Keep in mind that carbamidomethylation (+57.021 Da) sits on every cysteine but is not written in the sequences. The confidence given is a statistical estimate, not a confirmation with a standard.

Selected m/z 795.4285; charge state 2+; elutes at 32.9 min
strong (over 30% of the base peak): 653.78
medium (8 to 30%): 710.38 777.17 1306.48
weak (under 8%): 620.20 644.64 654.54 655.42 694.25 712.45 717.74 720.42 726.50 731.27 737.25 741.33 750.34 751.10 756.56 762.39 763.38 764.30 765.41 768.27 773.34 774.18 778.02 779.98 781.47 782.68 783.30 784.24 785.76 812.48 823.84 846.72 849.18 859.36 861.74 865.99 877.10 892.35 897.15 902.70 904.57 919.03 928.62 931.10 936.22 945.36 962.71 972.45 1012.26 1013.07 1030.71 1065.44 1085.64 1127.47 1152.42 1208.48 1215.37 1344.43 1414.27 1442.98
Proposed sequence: GIIPGSSEPITYEVK
Conf.: confident
Runners-up: -
Monoisotopic mass: 1588.8348 Da
Explained intensity: 56%
Cleavages seen: 4 of 14
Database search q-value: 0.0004
Protein: Zinc metalloprotease (C8U37_1099, A0A2T5IK96)
Location: 125-139
Taxon: Trichococcus patagoniensis
Observed mass: 1588.842 Da
Residues the ladder does not order: G1-I2, P4-S6, S7-E8, P9-K15
Peaks accounted for: 653.78: y12 2+ | 1306.48: y12 | 710.38: y13 2+ | 849.18: y7 | 741.33: b8 | 1065.44: y9

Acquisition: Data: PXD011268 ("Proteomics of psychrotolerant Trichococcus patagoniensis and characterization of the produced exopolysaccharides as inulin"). Derived from Trichococcus patagoniensis. The sample: strain: DSM 18806T; material: cells; treatment: growth at 30 °C; extract: French press lysate, in-gel tryptic digest; fraction: gel slice b. Cleavage enzyme: trypsin. Fragmentation: CID; instrument: LTQ Orbitrap. Fragment tolerance: 0.5 m/z.